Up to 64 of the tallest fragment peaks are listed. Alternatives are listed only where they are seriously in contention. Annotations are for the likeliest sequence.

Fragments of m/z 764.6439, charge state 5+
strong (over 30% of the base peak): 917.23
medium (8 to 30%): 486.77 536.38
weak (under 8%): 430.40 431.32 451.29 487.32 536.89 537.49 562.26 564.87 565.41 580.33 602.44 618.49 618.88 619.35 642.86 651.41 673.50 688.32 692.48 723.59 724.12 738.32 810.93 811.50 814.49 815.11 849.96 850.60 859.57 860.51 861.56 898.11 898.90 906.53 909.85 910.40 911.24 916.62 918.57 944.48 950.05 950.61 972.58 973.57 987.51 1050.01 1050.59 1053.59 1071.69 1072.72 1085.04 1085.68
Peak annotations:
y24+++ 917.23
b8++ 536.38
b7++ 486.77
b6+ 859.57
b8+ 1071.69
y8++ 564.87
b7+ 972.58
y2+ 580.33
y1+ 451.29
b8+ M+1 1072.72
b4+ 673.50
b6+ M+1 860.51
b7+ M+1 973.57
Call: [TMTpro]-LALAGELVPDAVNVQGGVIAEDVRPGLPLAEK[TMTpro]
Conf.: 0.99
Modifications: a TMTpro tag on the N-terminus and a TMTpro tag on K32
Elemental formula: C159[13C]14H290N40[15N]4O51
Calculated mass: 3818.1803 Da
Intensity explained: 63%
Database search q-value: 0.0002
Measured neutral mass: 3818.183 Da

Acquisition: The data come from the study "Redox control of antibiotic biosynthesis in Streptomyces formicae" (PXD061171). The sample was obtained from Streptomyces formicae. Experimental condition: material: whole-cell biomass; medium: SFM agar; time: 5 days growth. Digestion of the proteins employed trypsin. The instrument was Orbitrap Eclipse, and the fragmentation method was CID. Fragments were measured at unit resolution, so match them within 0.5 m/z.